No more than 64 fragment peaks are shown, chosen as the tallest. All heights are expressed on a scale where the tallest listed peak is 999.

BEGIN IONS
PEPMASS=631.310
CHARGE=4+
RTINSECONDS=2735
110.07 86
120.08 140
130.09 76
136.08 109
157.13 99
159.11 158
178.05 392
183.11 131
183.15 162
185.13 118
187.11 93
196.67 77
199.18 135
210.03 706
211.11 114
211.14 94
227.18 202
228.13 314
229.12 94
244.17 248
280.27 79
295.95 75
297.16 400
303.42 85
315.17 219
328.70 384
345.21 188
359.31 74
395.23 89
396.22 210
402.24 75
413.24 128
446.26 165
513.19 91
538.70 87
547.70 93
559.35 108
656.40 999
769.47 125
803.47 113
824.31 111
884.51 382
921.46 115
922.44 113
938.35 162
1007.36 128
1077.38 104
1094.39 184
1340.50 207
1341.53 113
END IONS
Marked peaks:
- immonium H, 110.07
- y1-NH3, 130.09
- int. SV-CO, 159.11
- int. LP-CO, 183.15
- int. SV, 187.11
- b2-NH3, 211.11
- int. LP, 211.14
- b2, 228.13
- int. ID, 229.12
- y2, 244.17
- b3-H2O, 297.16
- b3, 315.17
- y6^2, 328.70
- y3, 345.21
- b4-H2O, 396.22
- int. PLTT, 413.24
- y4, 446.26
- y5, 559.35
- y6, 656.40
- y8, 884.51
Candidate peptides:
1) LNSVPEEHTDDNSSIDLPLTTPK | 0.90
Elemental formula: C107H172N28O42; Cleavages seen: 8 of 22; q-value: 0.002; Order taken from the database: L1-N2, V4-I15, D16-L17, P22-K23

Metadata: Peptides were generated by digestion with trypsin. The instrument in this experiment was Q Exactive; ions were fragmented by HCD.